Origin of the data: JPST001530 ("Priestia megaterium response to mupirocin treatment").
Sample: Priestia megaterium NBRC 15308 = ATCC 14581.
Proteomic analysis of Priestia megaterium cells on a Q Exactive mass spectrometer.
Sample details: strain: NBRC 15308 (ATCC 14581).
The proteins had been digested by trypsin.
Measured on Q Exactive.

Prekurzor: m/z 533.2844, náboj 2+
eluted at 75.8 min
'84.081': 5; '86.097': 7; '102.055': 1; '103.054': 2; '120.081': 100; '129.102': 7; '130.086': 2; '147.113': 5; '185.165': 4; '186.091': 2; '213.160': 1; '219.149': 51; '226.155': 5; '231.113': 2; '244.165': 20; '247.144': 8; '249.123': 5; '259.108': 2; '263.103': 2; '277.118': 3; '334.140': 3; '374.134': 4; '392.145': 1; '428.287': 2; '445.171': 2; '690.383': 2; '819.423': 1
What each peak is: 84.081: immonium K-NH3 | 86.097: immonium L/I | 102.055: immonium E | 120.081: immonium F | 129.102: y1-H2O | 130.086: y1-NH3 | 147.113: y1 | 219.149: a2 | 226.155: y2-H2O | 244.165: y2 | 247.144: b2 | 249.123: int FE-CO | 259.108: int FE-H2O | 263.103: int FD | 277.118: int FE | 334.140: int FDA | 374.134: int EFD-H2O | 392.145: int EFD | 428.287: y4 | 690.383: y6 | 819.423: y7
Leading candidate: VFEFDALPK (99%)
Elemental formula: C52H76N10O14; Bond coverage: 5 of 8; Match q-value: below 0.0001; Protein: Peptide chain release factor 3 (prfC, A0A0B6A5U2); Position in protein: 383-391; Protein's organism: Priestia megaterium; Measured neutral mass: 1064.554 Da; Stretches of unproven order: V1-F2, F4-D5, A6-L7